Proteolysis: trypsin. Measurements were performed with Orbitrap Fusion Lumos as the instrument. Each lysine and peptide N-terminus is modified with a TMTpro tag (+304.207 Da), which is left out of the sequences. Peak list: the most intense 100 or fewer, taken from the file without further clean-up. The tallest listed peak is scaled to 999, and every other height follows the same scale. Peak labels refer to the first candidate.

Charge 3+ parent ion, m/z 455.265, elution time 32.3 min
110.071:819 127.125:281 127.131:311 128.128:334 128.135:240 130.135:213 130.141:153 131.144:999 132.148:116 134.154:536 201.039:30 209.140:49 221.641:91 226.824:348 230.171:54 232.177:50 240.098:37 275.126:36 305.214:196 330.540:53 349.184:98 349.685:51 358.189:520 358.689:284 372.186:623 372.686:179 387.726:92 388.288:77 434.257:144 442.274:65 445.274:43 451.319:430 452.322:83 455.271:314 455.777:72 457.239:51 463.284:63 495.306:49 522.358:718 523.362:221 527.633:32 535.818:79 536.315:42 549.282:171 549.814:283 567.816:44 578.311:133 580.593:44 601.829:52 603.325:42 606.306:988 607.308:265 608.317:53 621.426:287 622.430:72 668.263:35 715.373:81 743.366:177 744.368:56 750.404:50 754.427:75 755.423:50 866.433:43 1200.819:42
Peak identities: y1 451.319, y2 522.358, y3 621.426, b1 434.257, b2 549.282, b3 606.306, b4 743.366, b4^2 372.186, b6^2 457.239, a3 578.311, a4 715.373, imm(H) 110.071, cleaved tag 305.214, reporter 127.125, reporter 127.131, reporter 128.128, reporter 128.135, reporter 130.135, reporter 130.141, reporter 131.144, reporter 132.148, reporter 134.154, b4^2 iso1 372.686, y1 iso1 452.322, y2 iso1 523.362, b3 iso1 607.308, b3 iso2 608.317, y3 iso1 622.430, b4 iso1 744.368
Interpretation: EN[Deamidated]GHVAK (prob. 99%)
Mods: deamidation on N2
Monoisotopic mass: 1362.7753 Da
Explained intensity: 72%
Cleavages seen: 6 of 6
Neutral mass: 1362.773 Da
Order not fixed by the main ion series: none